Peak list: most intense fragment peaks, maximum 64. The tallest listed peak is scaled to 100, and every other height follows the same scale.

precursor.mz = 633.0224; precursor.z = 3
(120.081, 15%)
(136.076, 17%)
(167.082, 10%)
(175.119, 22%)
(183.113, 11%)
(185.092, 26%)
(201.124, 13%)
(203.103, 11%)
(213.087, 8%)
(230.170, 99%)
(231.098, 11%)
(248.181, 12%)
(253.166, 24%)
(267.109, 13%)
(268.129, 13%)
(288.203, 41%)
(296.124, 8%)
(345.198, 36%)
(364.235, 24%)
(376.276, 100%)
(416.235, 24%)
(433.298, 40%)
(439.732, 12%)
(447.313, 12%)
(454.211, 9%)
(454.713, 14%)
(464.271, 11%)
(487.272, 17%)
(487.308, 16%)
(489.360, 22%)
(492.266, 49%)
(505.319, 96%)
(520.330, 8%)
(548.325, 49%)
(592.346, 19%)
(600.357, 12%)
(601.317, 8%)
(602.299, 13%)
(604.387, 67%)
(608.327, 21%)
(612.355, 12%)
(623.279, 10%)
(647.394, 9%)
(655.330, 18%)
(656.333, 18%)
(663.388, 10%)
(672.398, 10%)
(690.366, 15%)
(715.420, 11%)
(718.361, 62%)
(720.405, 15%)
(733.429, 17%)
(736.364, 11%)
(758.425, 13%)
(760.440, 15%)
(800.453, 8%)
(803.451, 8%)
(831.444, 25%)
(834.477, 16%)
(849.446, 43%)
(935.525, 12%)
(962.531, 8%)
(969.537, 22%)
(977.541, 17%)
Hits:
1) LLHEVQELTTEVEK(tmt)	99%
Modified residues: a TMT 6/10/11-plex tag on K14
Monoisotopic mass: 1896.0407 Da
Precursor error: +2.5 ppm
Intensity explained: 41%
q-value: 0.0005
From protein: Dynactin subunit 2 (Dctn2, Q99KJ8)
Residues: 106-119
Observed mass: 1896.045 Da
Residues the ladder does not order: L1-H3, E4-V5
What each peak is: [(230.170, "whole tag"), (253.166, "y2(2+)"), (364.235, "b3"), (376.276, "y1"), (487.308, "y2-18"), (505.319, "y2"), (592.346, "b5"), (604.387, "y3"), (715.420, "y4-18"), (720.405, "b6"), (733.429, "y4"), (831.444, "b7-18"), (834.477, "y5"), (849.446, "b7"), (935.525, "y6"), (962.531, "b8")]

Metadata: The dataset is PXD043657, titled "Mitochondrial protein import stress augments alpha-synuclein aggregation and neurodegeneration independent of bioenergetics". Organism: Mus musculus. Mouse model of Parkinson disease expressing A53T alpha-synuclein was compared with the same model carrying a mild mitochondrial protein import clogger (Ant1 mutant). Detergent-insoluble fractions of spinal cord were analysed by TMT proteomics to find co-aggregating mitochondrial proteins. The sample: material: spinal cord, Triton X-100 insoluble fraction; extract: 0.5% Triton X-100 insoluble fraction. The enzyme used for digestion was trypsin. Instrument = Orbitrap Fusion Lumos.